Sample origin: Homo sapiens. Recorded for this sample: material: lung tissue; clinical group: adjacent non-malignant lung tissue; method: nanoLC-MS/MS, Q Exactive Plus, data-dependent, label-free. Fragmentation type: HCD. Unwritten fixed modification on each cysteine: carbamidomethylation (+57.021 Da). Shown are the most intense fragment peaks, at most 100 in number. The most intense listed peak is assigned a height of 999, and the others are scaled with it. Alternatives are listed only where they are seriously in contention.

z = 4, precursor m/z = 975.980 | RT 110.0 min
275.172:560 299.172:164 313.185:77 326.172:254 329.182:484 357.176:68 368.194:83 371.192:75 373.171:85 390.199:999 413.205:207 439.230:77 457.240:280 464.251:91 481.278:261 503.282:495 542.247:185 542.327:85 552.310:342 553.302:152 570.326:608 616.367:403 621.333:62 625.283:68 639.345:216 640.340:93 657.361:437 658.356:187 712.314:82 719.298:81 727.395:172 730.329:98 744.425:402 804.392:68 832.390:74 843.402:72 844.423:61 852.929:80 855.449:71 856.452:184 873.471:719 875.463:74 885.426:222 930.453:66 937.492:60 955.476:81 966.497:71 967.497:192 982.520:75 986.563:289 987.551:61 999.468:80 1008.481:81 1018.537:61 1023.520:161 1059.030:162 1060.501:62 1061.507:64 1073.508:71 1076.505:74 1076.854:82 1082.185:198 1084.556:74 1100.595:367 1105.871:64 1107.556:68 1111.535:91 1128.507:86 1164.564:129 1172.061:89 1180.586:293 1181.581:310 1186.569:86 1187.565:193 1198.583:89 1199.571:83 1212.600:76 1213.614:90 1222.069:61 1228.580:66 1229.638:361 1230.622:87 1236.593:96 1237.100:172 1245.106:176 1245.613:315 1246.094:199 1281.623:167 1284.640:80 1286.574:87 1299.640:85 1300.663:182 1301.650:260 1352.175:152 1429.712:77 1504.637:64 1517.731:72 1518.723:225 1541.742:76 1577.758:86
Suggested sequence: ASVAQLSPLDSETLENEANNIKM(+15.99)EAENLEQLIDQK, secure
Molecular formula: C163H270N44O64S
Calculated monoisotopic mass: 3899.8946 Da
Bonds covered: 25 of 34
Source protein: Laminin subunit gamma-1 (LAMC1, P11047)
Protein positions: 1269-1303
Neutral mass: 3899.891 Da
Identified fragments: y3 390.199, y7 873.471, b6 570.326, y2 275.172, y4 503.282, b4 329.182, b7 657.361, y5 616.367, y6 744.425, y9 1100.595, y10 1229.638, b6-H2O 552.310, y21^2+ M+1 1245.613, b12-NH3 1181.581, y20^2+ 1180.586, y8 986.563, b5 457.240, y22^2+ 1301.650, PLD internal 326.172, b7-H2O 639.345, SPLD internal 413.205, y28^3+ 1082.185, PLDSE internal 542.247, y7-NH3 856.452, y11 1300.663, y21^2+ 1245.106, y6-NH3 727.395, b23^2+ M+1 1237.100, b13-H2O 1281.623, VAQ internal 299.172, y18^2+ 1059.030, y17^2+ 1023.520, b6-NH3 553.302, y23^2+ 1352.175, b23^2+ 1236.593, b7-NH3 640.340, y10-NH3 M+1 1213.614, b12 1198.583, y20-NH3^2+ 1172.061, y3-NH3 373.171, a6 542.327, b13 1299.640, y14^2+ 852.929, b5-H2O 439.230, AQL internal 313.185, y12 1429.712, y10-NH3 1212.600, b15 1541.742, LEQ internal 371.192, b10 982.520, y26^2+ 1517.731, y7-H2O 855.449, y16^2+ 966.497, LEN internal 357.176, y14-NH3^2+ 844.423